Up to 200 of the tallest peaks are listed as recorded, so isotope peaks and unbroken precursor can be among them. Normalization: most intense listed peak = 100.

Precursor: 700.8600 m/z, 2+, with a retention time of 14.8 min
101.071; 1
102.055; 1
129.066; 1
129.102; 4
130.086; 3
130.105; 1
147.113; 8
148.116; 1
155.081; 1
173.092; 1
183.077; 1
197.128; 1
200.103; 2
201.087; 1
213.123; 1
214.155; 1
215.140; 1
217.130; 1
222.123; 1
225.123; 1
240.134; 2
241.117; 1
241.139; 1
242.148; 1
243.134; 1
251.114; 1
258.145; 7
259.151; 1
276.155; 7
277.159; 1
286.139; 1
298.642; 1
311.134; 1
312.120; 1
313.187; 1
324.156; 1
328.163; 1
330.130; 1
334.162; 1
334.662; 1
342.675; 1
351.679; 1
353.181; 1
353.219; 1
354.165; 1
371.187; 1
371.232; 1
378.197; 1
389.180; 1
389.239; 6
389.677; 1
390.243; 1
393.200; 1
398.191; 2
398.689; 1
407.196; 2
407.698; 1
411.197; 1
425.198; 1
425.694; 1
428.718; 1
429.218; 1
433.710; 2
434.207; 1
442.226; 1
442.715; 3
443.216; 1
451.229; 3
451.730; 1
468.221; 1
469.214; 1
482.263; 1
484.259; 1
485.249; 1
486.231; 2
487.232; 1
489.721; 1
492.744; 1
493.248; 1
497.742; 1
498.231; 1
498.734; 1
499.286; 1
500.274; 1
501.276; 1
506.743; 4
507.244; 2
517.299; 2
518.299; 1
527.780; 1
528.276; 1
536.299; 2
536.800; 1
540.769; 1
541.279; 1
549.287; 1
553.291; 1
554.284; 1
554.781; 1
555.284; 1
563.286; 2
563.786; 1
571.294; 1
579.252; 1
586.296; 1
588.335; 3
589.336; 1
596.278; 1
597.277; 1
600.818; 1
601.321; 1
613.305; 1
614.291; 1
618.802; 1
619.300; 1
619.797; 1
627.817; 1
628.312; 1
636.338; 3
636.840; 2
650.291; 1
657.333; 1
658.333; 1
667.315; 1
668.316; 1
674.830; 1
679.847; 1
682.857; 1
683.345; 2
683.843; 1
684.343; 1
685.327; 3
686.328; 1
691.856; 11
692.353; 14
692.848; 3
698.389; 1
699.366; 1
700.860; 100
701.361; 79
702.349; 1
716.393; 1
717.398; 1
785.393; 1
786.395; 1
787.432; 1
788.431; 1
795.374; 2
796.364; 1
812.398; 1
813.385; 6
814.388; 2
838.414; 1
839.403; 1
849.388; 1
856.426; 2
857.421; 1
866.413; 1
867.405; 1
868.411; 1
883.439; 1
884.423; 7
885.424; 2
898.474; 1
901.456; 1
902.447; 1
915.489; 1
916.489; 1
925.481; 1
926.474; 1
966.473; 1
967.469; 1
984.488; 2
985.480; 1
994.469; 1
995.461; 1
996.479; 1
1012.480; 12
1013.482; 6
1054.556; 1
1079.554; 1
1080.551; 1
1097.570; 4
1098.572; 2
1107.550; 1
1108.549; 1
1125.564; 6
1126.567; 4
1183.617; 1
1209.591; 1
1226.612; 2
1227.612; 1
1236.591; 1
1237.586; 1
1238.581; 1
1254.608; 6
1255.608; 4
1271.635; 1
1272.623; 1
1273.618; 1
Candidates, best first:
#1 EAERQAQAQLEK, almost certain
Modified residues: none
Monoisotopic mass: 1399.7056 Da
Error: -0.1 ppm
Order not fixed by the main ion series: none
Fragment ions:
101.071 imm(Q)
102.055 a1
129.102 y1-H2O
130.086 y1-NH3
130.105 y1-H2O isotope
147.113 y1
148.116 y1 isotope
173.092 a2
183.077 b2-H2O
200.103 int(QA)
201.087 b2
214.155 int(QL-CO)
215.140 int(LE-CO)
225.123 int(LE-H2O)
242.148 int(QL)
243.134 int(LE)
258.145 y2-H2O
259.151 y2-H2O isotope
276.155 y2
277.159 y2 isotope
312.120 b3-H2O
313.187 int(AQL)
328.163 int(QAQ)
330.130 b3
334.162 b6-H2O^2
334.662 b6-H2O^2 isotope
371.232 y3-H2O
389.239 y3
390.243 y3 isotope
398.191 b7-H2O^2
398.689 b7-H2O^2 isotope
407.196 b7^2
407.698 b7^2 isotope
433.710 b8-H2O^2
442.226 int(AQLE)
442.715 b8^2
443.216 b8^2 isotope
468.221 b4-H2O
484.259 int(RQAQ)
485.249 int(AERQ)
486.231 b4
487.232 b4 isotope
497.742 b9-H2O^2
498.231 b9-NH3^2
498.734 b9-NH3^2 isotope
499.286 y4-H2O
500.274 y4-NH3
501.276 y4-NH3 isotope
506.743 b9^2
507.244 b9^2 isotope
517.299 y4
518.299 y4 isotope
527.780 y9-NH3^2
536.299 y9^2
536.800 y9^2 isotope
554.284 b10-H2O^2
554.781 b10-H2O^2 isotope
555.284 b10-H2O^2 2nd isotope
563.286 b10^2
563.786 b10^2 isotope
586.296 a5
588.335 y5
589.336 y5 isotope
596.278 b5-H2O
597.277 b5-H2O isotope
600.818 y10^2
601.321 y10^2 isotope
614.291 b5
618.802 b11-H2O^2
619.300 b11-H2O^2 isotope
619.797 b11-H2O^2 2nd isotope
636.338 y11^2
636.840 y11^2 isotope
657.333 a6
658.333 a6 isotope
667.315 b6-H2O
668.316 b6-H2O isotope
685.327 b6
686.328 b6 isotope
691.856 p-H2O^2
692.353 p-NH3^2
692.848 p-NH3^2 isotope
698.389 y6-H2O
700.860 p^2
701.361 p^2 isotope
716.393 y6
717.398 y6 isotope
785.393 a7
786.395 a7 isotope
787.432 y7
788.431 y7 isotope
795.374 b7-H2O
796.364 b7-NH3
813.385 b7
814.388 b7 isotope
856.426 a8
857.421 a8 isotope
866.413 b8-H2O
884.423 b8
885.424 b8 isotope
915.489 y8
916.489 y8 isotope
984.488 a9
994.469 b9-H2O
995.461 b9-NH3
1012.480 b9
1013.482 b9 isotope
1054.556 y9-NH3
1097.570 a10
1098.572 a10 isotope
1107.550 b10-H2O
1108.549 b10-H2O isotope
1125.564 b10
1126.567 b10 isotope
1183.617 y10-NH3
1226.612 a11
1227.612 a11 isotope
1236.591 b11-H2O
1237.586 b11-NH3
1238.581 b11-NH3 isotope
1254.608 b11
1255.608 b11 isotope

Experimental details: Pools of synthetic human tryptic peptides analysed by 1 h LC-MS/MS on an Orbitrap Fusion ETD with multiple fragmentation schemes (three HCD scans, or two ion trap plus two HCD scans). Sample conditions: run type: standard. Fragmentation: HCD. These are synthetic peptides, not a digest.